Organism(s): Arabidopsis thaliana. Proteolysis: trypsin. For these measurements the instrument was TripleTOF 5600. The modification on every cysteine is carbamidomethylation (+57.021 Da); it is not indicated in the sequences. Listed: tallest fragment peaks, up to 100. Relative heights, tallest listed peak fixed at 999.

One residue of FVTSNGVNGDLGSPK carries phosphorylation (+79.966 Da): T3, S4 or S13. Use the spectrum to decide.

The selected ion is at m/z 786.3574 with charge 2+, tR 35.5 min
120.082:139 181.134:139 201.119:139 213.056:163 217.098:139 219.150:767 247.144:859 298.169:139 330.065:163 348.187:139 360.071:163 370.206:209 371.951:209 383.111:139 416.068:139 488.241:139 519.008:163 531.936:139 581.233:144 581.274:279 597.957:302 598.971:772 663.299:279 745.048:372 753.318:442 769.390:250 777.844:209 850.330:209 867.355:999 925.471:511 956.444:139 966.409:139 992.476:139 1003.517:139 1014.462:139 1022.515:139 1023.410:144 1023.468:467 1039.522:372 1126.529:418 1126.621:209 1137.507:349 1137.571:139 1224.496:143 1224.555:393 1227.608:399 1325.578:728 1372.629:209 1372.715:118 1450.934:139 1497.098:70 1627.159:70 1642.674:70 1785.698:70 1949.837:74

Putting the modification on S13 matches y7 at 753.318, y8 at 867.355 and y10 at 1023.468; putting it on S4 does not. Take y7 at 753.318, y8 at 867.355 and y10 at 1023.468: this evidence fits S13 and not T3. The site is S13, and the peptide is written FVTSNGVNGDLGS[Phospho]PK.

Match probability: 0.99
Annotation: 867.355 [y8] | 247.144 [b2] | 219.150 [a2] | 1325.578 [y13] | 925.471 [y10-H3PO4] | 1023.468 [y10] | 753.318 [y7] | 1126.529 [y12-H3PO4] | 1227.608 [y13-H3PO4] | 1039.522 [y11-H3PO4] | 1137.507 [y11] | 581.274 [y5] | 663.299 [y13²⁺] | 769.390 [y8-H3PO4] | 370.206 [y4-H3PO4] | 777.844 [p-NH3²⁺] | 850.330 [y8-NH3] | 120.082 [imm. F] | 348.187 [b3]